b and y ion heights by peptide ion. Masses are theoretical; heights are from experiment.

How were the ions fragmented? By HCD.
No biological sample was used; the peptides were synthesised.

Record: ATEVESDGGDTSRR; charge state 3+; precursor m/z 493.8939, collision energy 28
[
mz[173.092]=18 <b2>
mz[175.119]=2 <y1>
mz[260.154]=5 <y4 2+>
mz[302.135]=11 <b3>
mz[346.178]=1 <y6 2+>
mz[374.688]=42 <y7 2+>
mz[401.203]=4 <b4>
mz[432.202]=18 <y8 2+>
mz[475.718]=49 <y9 2+>
mz[519.300]=5 <y4>
mz[530.246]=1 <b5>
mz[540.239]=78 <y10 2+>
mz[589.773]=91 <y11 2+>
mz[654.295]=100 <y12 2+>
mz[704.819]=6 <y13 2+>
mz[748.370]=3 <y7>
]

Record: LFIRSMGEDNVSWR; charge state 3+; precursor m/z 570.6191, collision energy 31
[
mz[175.119]=68 <y1>
mz[261.160]=14 <b2>
mz[361.198]=19 <y2>
mz[448.230]=100 <y3>
mz[547.299]=31 <y4>
mz[661.342]=40 <y5>
mz[668.807]=11 <y11 2+>
mz[725.349]=97 <y12 2+>
mz[798.883]=60 <y13 2+>
mz[1049.508]=18 <b9>
]

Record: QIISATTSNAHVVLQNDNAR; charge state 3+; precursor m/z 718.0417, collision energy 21
[
mz[175.119]=3 <y1>
mz[242.150]=41 <b2>
mz[355.234]=8 <b3>
mz[360.199]=4 <y3>
mz[442.266]=3 <b4>
mz[513.303]=3 <b5>
mz[589.269]=4 <y5>
mz[675.847]=6 <y12 2+>
mz[717.327]=6 <y6>
mz[769.887]=28 <y14 2+>
mz[820.411]=68 <y15 2+>
mz[855.930]=35 <y16 2+>
mz[899.446]=85 <y17 2+>
mz[929.480]=11 <y8>
mz[955.988]=100 <y18 2+>
mz[1012.530]=5 <y19 2+>
mz[1028.548]=4 <y9>
]

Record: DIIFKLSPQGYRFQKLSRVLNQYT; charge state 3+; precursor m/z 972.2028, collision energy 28
[
mz[120.066]=1 <y1>
mz[229.118]=35 <b2>
mz[283.129]=2 <y2>
mz[342.202]=47 <b3>
mz[489.271]=9 <b4>
mz[617.366]=3 <b5>
mz[709.893]=2 <b12 2+>
mz[730.450]=17 <b6>
mz[817.482]=10 <b7>
mz[826.965]=2 <y13 2+>
mz[847.457]=1 <b14 2+>
mz[911.504]=1 <b15 2+>
mz[937.008]=3 <y15 2+>
mz[980.516]=1 <y8>
mz[1001.037]=2 <y16 2+>
mz[1049.563]=63 <y17 2+>
mz[1093.079]=89 <y18 2+>
mz[1093.600]=73 <y9>
mz[1149.621]=100 <y19 2+>
mz[1195.689]=2 <b20 2+>
mz[1213.669]=43 <y20 2+>
mz[1252.710]=2 <b21 2+>
mz[1287.203]=48 <y21 2+>
mz[1316.740]=1 <b22 2+>
mz[1343.745]=8 <y22 2+>
]

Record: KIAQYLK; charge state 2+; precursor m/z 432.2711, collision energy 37
[
mz[147.113]=94 <y1>
mz[221.145]=2 <b4 2+>
mz[242.186]=17 <b2>
mz[260.197]=62 <y2>
mz[313.223]=8 <b3>
mz[423.260]=75 <y3>
mz[441.282]=8 <b4>
mz[551.319]=14 <y4>
mz[604.345]=12 <b5>
mz[622.356]=100 <y5>
mz[717.429]=1 <b6>
mz[735.440]=50 <y6>
]

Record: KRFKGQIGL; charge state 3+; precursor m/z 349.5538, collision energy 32
[
mz[132.102]=100 <y1>
mz[189.123]=40 <y2>
mz[280.687]=3 <b4 2+>
mz[285.203]=4 <b2>
mz[309.198]=31 <b5 2+>
mz[373.227]=25 <b6 2+>
mz[429.769]=3 <b7 2+>
mz[432.272]=21 <b3>
mz[458.280]=4 <b8 2+>
mz[560.367]=12 <b4>
mz[617.388]=25 <b5>
mz[745.447]=23 <b6>
]

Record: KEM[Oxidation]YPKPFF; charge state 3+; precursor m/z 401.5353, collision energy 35
[
mz[166.086]=100 <y1>
mz[203.094]=2 <b3 2+>
mz[258.145]=5 <b2>
mz[313.155]=5 <y2>
mz[318.181]=2 <y5 2+>
mz[397.199]=3 <b6 2+>
mz[405.180]=16 <b3>
mz[410.207]=12 <y3>
mz[445.726]=12 <b7 2+>
mz[519.260]=6 <b8 2+>
mz[538.302]=2 <y4>
mz[568.244]=15 <b4>
mz[635.355]=3 <y5>
mz[665.296]=6 <b5>
mz[793.391]=6 <b6>
]

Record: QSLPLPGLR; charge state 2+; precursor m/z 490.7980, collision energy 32
[
mz[175.119]=5 <y1>
mz[216.098]=12 <b2>
mz[221.642]=3 <y4 2+>
mz[278.184]=1 <y5 2+>
mz[288.203]=1 <y2>
mz[326.711]=8 <y6 2+>
mz[329.182]=10 <b3>
mz[345.224]=2 <y3>
mz[383.253]=2 <y7 2+>
mz[442.277]=55 <y4>
mz[555.361]=7 <y5>
mz[652.414]=100 <y6>
mz[765.498]=14 <y7>
mz[852.530]=5 <y8>
]

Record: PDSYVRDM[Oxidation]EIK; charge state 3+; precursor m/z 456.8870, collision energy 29
[
mz[147.113]=53 <y1>
mz[213.087]=31 <b2>
mz[260.197]=49 <y2>
mz[300.119]=7 <b3>
mz[359.680]=1 <b6 2+>
mz[404.205]=1 <y6 2+>
mz[417.193]=11 <b7 2+>
mz[453.739]=4 <y7 2+>
mz[463.182]=4 <b4>
mz[490.711]=10 <b8 2+>
mz[535.271]=5 <y8 2+>
mz[536.275]=8 <y4>
mz[555.232]=22 <b9 2+>
mz[578.787]=51 <y9 2+>
mz[611.774]=1 <b10 2+>
mz[636.300]=100 <y10 2+>
mz[651.302]=2 <y5>
mz[718.352]=3 <b6>
mz[807.403]=1 <y6>
mz[833.379]=16 <b7>
mz[906.471]=1 <y7>
mz[980.414]=1 <b8>
mz[1109.457]=7 <b9>
]

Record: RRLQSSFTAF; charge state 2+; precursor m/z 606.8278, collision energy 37
[
mz[166.086]=100 <y1>
mz[237.123]=31 <y2>
mz[321.196]=4 <b5 2+>
mz[364.712]=12 <b6 2+>
mz[438.246]=21 <b7 2+>
mz[488.770]=34 <b8 2+>
mz[524.288]=26 <b9 2+>
mz[728.416]=6 <b6>
mz[875.485]=6 <b7>
mz[976.532]=6 <b8>
]

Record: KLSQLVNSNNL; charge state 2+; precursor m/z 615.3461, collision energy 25
[
mz[132.102]=9 <y1>
mz[242.186]=20 <b2>
mz[246.145]=28 <y2>
mz[329.218]=4 <b3>
mz[360.188]=9 <y3>
mz[392.240]=3 <b7 2+>
mz[435.756]=5 <b8 2+>
mz[447.220]=11 <y4>
mz[457.277]=12 <b4>
mz[492.777]=7 <b9 2+>
mz[549.799]=64 <b10 2+>
mz[561.263]=29 <y5>
mz[570.361]=34 <b5>
mz[660.331]=9 <y6>
mz[669.429]=100 <b6>
mz[773.415]=4 <y7>
mz[783.472]=35 <b7>
mz[870.504]=16 <b8>
mz[984.547]=35 <b9>
mz[988.506]=21 <y9>
mz[1098.590]=13 <b10>
]